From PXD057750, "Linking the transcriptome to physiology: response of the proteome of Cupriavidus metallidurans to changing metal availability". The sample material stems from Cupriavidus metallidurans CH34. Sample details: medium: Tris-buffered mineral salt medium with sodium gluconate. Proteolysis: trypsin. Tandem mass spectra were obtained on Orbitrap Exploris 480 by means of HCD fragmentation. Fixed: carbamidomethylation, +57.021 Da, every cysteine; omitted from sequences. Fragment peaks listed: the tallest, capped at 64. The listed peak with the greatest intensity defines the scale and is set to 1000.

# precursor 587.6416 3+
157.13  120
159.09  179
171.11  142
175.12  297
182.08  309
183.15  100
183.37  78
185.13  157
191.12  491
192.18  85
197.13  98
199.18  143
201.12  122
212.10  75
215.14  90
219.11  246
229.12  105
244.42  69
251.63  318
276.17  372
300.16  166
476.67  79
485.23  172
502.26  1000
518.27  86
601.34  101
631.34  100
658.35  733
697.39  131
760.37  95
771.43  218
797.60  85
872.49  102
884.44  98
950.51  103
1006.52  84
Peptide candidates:
- AFLDALEETLGVPETR (very high, 99%)
Mods: none
Intensity explained: 77%
Cleavages seen: 11 of 15
Protein match: Transcriptional regulator, LysR family (Rmet_5571, Q1LBP6)
Position in protein: 285-300
Protein's organism: Cupriavidus metallidurans
Neutral mass: 1759.903 Da
Residues the ladder does not order: A1-F2, L3-A5, P13-E14
Marked peaks:
502.26 y4
658.35 y6
191.12 a2
276.17 y2
251.63 y4 2+
175.12 y1
219.11 b2
771.43 y7
485.23 y4-NH3
300.16 int LDA
185.13 int AL
171.11 int LG
201.12 int LD-CO
157.13 int AL-CO
229.12 int LD
872.49 y8
601.34 y5
631.34 b6
197.13 int VP
760.37 b7
215.14 int TL
518.27 b5